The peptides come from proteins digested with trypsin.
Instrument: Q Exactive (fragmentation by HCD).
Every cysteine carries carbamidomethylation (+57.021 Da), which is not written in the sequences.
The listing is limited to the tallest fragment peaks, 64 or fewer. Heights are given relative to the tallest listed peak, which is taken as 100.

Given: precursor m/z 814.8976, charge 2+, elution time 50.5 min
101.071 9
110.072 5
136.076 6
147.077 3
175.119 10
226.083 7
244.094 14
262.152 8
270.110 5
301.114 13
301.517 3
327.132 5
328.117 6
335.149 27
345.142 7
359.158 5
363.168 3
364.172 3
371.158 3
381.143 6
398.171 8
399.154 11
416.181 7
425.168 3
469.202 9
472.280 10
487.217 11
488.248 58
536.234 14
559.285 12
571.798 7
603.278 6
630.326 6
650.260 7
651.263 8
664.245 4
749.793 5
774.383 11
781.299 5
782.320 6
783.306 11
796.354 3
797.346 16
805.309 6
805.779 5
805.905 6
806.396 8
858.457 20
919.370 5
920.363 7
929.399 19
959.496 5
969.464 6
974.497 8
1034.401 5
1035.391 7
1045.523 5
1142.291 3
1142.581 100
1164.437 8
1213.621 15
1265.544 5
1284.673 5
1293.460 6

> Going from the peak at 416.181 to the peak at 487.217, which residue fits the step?
Spacing 71.036 -> alanine (A), residue mass 71.037.

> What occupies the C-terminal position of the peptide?
R = arginine.

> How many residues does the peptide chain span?
Its length is 16 residues.

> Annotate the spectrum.
175.119 y1+ +R
262.152 y2+ +S
559.285 y5+ +PEA
774.383 y7+ +SQ
974.497 y9+ +TV
1045.523 y10+ +A
1142.581 y11+ +P
571.798 y11++
1213.621 y12+ +A
1284.673 y13+ +A
244.094 b2+ +QD
345.142 b3+ +T
416.181 b4+ +A
487.217 b5+ +A
226.083 b2-H2O+
327.132 b3-H2O+
328.117 b3-NH3+
398.171 b4-H2O+
399.154 b4-NH3+
469.202 b5-H2O+
101.071 a1+
805.905 prec-H2O++
806.396 prec-NH3++
359.158 int DTAA

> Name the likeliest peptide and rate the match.
QDTAAPATVSQPEASR (very high)

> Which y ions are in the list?
y1, y2, y5, y7, y9, y10, y11, y12 and y13.

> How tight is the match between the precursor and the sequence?
The theoretical m/z is 814.8974, which gives an error of +0.3 ppm.

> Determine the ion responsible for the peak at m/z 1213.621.
m/z 1213.621 corresponds to y12+, i.e. the last 12 residues (APATVSQPEASR), charge 1+.